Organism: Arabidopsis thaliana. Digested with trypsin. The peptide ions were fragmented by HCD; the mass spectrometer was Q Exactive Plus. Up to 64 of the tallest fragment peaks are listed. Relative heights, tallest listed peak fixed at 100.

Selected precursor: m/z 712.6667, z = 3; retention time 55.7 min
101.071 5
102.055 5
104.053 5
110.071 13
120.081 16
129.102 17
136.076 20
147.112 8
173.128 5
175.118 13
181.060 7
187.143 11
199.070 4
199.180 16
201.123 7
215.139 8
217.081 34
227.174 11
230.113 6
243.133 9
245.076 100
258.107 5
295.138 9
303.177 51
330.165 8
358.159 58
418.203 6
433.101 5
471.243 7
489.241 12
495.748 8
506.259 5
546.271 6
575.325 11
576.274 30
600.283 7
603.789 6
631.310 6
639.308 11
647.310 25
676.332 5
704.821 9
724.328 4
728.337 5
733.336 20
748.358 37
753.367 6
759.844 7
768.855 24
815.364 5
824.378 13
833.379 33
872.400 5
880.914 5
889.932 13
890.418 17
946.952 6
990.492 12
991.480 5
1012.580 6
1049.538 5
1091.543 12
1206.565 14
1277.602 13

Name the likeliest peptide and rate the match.
1. DELLEAGMADTK(gg)TASADQR (0.99)

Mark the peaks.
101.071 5 imm(Q)
102.055 5 imm(E)
104.053 5 imm(M)
110.071 13 n/a
120.081 16 n/a
129.102 17 n/a
136.076 20 n/a
147.112 8 n/a
173.128 5 n/a
175.118 13 y1
181.060 7 n/a
187.143 11 n/a
199.070 4 n/a
199.180 16 int. LL-CO
201.123 7 n/a
215.139 8 int. EL-CO
217.081 34 a2
227.174 11 int. LL
230.113 6 int. ASA
243.133 9 int. EL
245.076 100 b2
258.107 5 int. EAG
295.138 9 n/a
303.177 51 y2
330.165 8 a3
358.159 58 b3
418.203 6 y3
433.101 5 n/a
471.243 7 b4
489.241 12 y4
495.748 8 y8++
506.259 5 n/a
546.271 6 y9++
575.325 11 n/a
576.274 30 y5
600.283 7 b5
603.789 6 y10++
631.310 6 y17+++
639.308 11 y11++
647.310 25 y6
676.332 5 n/a
704.821 9 y12++
724.328 4 y13-H2O++
728.337 5 b7
733.336 20 y13++
748.358 37 y7
753.367 6 n/a
759.844 7 y14-H2O++
768.855 24 y14++
815.364 5 b15-H2O++
824.378 13 b15++
833.379 33 y15++
872.400 5 n/a
880.914 5 y16-H2O++
889.932 13 n/a
890.418 17 n/a
946.952 6 n/a
990.492 12 y8
991.480 5 n/a
1012.580 6 n/a
1049.538 5 n/a
1091.543 12 y9
1206.565 14 y10
1277.602 13 y11